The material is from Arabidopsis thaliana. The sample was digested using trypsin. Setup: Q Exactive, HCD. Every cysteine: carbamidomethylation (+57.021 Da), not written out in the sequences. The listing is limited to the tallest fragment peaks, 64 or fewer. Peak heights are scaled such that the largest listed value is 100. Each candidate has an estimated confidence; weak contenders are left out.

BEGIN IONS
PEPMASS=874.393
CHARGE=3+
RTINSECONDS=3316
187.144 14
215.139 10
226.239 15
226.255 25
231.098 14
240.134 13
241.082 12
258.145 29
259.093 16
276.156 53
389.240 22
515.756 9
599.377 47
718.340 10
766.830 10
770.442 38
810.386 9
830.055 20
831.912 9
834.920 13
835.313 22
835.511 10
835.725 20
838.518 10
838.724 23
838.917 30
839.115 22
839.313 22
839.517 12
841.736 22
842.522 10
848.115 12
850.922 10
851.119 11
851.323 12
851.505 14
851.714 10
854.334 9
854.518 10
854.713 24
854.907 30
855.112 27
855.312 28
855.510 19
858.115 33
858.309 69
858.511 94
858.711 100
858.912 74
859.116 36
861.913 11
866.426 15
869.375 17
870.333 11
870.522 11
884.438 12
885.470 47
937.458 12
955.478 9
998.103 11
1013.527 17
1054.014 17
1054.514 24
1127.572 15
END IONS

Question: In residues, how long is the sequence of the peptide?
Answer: Length: 23 residues.

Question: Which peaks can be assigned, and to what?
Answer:
276.156	y_2
389.240	y_3
599.377	y_5
770.442	y_7
885.470	y_8
1013.527	y_9
1127.572	y_10
869.375	y_15^2+
259.093	b_2
884.438	b_8
955.478	b_9
258.145	y_2-H2O
1054.014	y_19-H3PO4^2+
241.082	b_2-H2O
866.426	b_8-H2O
937.458	b_9-H2O
231.098	a_2
841.736	precursor-H3PO4^3+
1054.514	y_19-H3PO4^2+ M+1

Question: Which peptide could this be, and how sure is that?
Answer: EEGTEKPIAQS(ph)DENQDGNPLIEK - secure, 99%

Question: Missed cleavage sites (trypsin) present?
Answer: The peptide contains none.

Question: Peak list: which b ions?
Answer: b2, b8 and b9.

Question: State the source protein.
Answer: (thale cress) hypothetical protein (AT9943_LOCUS2835, A0A7G2DXR5), residues 83 to 105; the same sequence is also encoded elsewhere (other genes: 4).